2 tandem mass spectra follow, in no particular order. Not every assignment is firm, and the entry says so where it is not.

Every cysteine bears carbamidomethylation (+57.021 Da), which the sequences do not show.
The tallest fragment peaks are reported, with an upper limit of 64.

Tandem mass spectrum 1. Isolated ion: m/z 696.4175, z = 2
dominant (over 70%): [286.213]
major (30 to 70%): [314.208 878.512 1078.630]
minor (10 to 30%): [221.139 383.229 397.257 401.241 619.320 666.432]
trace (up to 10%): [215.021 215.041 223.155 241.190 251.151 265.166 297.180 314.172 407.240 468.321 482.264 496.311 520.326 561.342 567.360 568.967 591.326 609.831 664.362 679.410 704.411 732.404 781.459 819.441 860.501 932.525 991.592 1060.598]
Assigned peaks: y3 +HLK at 397.26, y5 +GL at 567.36, y6 +V at 666.43, y7 +D at 781.46, y8 +P at 878.51, y9 +I at 991.59, y10 +S at 1078.63, b2 +K[Lactyl]I at 314.21, b3 +S at 401.24, y8-H2O at 860.50, b2-NH3 at 297.18, b3-H2O at 383.23, b4-H2O at 496.31, a2 at 286.21, internal-LH-CO at 223.16, internal-LH at 251.15, internal-VGLH at 407.24, internal-PDVGL at 482.26, internal-PDVGLH at 619.32
Ranked matches:
* K[Lactyl]ISIPDVGLHLK (prob. 90%)

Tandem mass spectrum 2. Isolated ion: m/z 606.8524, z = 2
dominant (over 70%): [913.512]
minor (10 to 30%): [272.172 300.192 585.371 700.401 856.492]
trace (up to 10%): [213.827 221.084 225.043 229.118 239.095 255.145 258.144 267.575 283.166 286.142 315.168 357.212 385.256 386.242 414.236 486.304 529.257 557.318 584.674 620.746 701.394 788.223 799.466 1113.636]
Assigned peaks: y2 +PR at 272.17, y3 +L at 385.26, y4 +T at 486.30, y5 +V at 585.37, y6 +D at 700.40, y7 +V at 799.47, y8 +G at 856.49, y9 +G at 913.51, y10 +K[Lactyl] at 1113.64, y10²⁺ at 557.32, b2 +VK[Lactyl] at 300.19, b3 +G at 357.21, b4 +G at 414.24, y2-NH3 at 255.15, b2-NH3 at 283.17, a4 at 386.24, internal-K[Lactyl]G at 258.14, internal-K[Lactyl]GG at 315.17
Ranked matches:
* VK[Lactyl]GGVDVTLPR (prob. 75%)

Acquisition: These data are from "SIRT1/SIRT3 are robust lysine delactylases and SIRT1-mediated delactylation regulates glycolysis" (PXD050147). The origin of the sample is Homo sapiens. The sample: strain: HepG2; material: cells; health: hepatoblastoma; genotype: SIRT1 knockout; extract: lysine lactylation peptide enrichment (pan anti-Kla). Digest: trypsin. Recorded with HCD fragmentation (instrument: Q Exactive HF).